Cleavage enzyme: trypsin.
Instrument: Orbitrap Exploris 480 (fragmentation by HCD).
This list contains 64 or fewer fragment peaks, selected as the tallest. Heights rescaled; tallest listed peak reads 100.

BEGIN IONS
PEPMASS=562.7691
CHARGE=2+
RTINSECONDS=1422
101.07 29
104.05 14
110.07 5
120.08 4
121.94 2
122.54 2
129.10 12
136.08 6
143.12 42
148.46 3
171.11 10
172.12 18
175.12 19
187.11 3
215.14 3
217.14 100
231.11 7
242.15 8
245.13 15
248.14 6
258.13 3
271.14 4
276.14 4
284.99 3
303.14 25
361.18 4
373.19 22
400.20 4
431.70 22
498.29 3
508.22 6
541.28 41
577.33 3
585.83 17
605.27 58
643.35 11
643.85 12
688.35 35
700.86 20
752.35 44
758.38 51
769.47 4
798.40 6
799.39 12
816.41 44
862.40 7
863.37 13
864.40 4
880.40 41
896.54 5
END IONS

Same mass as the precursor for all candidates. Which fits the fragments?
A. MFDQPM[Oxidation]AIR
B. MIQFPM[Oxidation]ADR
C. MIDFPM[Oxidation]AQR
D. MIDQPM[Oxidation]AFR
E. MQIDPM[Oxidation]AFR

B, peptide MIQFPM[Oxidation]ADR.

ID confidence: confident, 99%
Ions assigned: 217.14 (a2) | 605.27 (y5) | 816.41 (y7-64) | 752.35 (y6) | 541.28 (y5-64) | 880.40 (y7) | 688.35 (y6-64) | 101.07 (imm Q) | 303.14 (y5^2+) | 373.19 (b3) | 431.70 (y7-18^2+) | 175.12 (y1) | 245.13 (b2) | 104.05 (imm M) | 863.37 (y7-17) | 242.15 (int. IQ) | 862.40 (y7-18) | 248.14 (int. QF-28) | 508.22 (y4) | 120.08 (imm F) | 361.18 (y3) | 276.14 (int. QF) | 271.14 (y5-64^2+)